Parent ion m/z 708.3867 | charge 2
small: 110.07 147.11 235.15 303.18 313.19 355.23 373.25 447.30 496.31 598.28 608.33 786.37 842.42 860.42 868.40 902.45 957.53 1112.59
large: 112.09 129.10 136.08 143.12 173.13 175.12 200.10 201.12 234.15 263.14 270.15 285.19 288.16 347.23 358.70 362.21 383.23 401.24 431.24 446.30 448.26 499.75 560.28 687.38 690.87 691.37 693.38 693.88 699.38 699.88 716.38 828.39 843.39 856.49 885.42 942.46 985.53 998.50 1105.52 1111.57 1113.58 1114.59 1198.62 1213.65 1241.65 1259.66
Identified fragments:
175.12  y1+ +R
303.18  y2+ +Q
431.24  y3+ +Q
560.28  y4+ +E
716.38  y5+ +R
902.45  y7+ +GE
608.33  y10++ +SLL
201.12  b2+ +SL
288.16  b3+ +S
401.24  b4+ +L
856.49  b8+
985.53  b9+ +E
1113.58  b10+ +Q
1241.65  b11+ +Q
828.39  y6-NH3+
885.42  y7-NH3+
998.50  y8-NH3+
499.75  y8-NH3++
1198.62  y10-NH3+
270.15  b3-H2O+
383.23  b4-H2O+
496.31  b5-H2O+
173.13  a2+
373.25  a4+
1213.65  a11+
699.38  parent-H2O++
699.88  parent-NH3++
112.09  imm R-NH3
1114.59  b10+ iso1
Sequence: SLSLLGEREQQR
Confidence: high
Modified residues: none
Elemental formula: C58H102N20O21
Precursor mass error: +4.2 ppm
Bond coverage: 9 of 11
Protein: PBS lyase HEAT domain protein repeat-containing protein (DVU_2077, Q72AC0)
Protein positions: 250-261
Organism: Nitratidesulfovibrio vulgaris
Probable co-eluting peptide: AAGIYVGSTSGYSGK (2+, m/z 709.35): y1+ 147.11, b3+ 200.10, b4+ 313.19, y6+ 598.28, y8+ 786.37, y9+ 843.39, y10+ 942.46, y11+ 1105.52

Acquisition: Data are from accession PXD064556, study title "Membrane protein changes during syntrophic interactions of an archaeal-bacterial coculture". Species listed for the study: Nitratidesulfovibrio vulgaris str. Hildenborough and Methanococcus maripaludis S2. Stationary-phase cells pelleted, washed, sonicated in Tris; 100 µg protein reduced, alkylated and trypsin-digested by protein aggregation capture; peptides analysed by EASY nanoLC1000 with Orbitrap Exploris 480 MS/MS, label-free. The sample: material: whole cells; medium: CCMA medium, anaerobic, 37 °C; time: stationary phase. Digest: trypsin. Instrument = Orbitrap Exploris 480; fragmentation = HCD.